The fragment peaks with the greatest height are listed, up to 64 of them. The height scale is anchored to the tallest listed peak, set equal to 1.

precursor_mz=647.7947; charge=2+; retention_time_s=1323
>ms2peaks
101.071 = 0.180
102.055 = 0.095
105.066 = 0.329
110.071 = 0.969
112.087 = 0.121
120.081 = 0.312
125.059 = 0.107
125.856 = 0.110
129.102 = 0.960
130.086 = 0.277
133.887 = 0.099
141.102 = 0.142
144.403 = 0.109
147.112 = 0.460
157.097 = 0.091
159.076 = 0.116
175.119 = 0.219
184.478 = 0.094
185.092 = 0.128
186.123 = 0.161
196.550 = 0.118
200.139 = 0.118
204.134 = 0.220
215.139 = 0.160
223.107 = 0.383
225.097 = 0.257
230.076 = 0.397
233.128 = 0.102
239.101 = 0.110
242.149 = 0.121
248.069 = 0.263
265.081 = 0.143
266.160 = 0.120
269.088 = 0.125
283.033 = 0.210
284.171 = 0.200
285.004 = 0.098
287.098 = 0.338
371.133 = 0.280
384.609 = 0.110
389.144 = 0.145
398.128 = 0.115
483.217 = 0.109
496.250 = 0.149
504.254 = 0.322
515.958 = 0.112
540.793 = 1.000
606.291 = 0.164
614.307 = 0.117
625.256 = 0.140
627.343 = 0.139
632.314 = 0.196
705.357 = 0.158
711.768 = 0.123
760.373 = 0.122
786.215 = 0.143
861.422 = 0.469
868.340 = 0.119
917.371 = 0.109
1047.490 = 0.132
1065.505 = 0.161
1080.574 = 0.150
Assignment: DNGFTQQGYHK [99%]
Mods: none
Formula: C56H79N17O19
Intensity explained: 43%
Peaks accounted for: 101.071 imm Q, 110.071 imm H, 120.081 imm F, 129.102 y1-H2O, 130.086 y1-NH3, 147.112 y1, 230.076 b2, 266.160 y2-H2O, 269.088 b3-H2O, 284.171 y2, 287.098 b3, 504.254 y4, 632.314 y5, 760.373 y6, 861.422 y7, 1047.490 y9-H2O, 1065.505 y9

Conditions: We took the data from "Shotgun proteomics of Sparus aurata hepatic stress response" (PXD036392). Species of origin: Sparus aurata. The digestion used trypsin. Which instrument? Q Exactive.